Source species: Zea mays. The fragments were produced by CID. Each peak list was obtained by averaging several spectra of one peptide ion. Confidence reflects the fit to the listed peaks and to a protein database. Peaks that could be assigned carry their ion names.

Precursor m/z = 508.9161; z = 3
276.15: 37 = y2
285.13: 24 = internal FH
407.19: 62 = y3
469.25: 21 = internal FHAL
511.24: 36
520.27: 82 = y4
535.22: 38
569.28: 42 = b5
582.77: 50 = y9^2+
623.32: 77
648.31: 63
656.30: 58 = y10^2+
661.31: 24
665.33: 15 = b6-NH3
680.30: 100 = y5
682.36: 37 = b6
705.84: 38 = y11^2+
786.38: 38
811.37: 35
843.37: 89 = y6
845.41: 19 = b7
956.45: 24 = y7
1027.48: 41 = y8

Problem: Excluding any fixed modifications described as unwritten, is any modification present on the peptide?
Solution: Yes, this peptide carries carbamidomethylation on C8.

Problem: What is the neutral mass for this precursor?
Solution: 1523.726 Da, where the mass equals 3 times (m/z − 1.00728).

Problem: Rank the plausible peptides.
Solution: NVFHALYC(+57.02)IMEK
Confidence: 0.99

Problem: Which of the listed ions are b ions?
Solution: b5, b6 and b7.

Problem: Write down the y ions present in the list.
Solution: y2, y3, y4, y5, y6, y7, y8, y9, y10 and y11.

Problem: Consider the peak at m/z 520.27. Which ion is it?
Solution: That's y4 at m/z 520.27, in other words the last 4 residues (IMEK), charge 1+.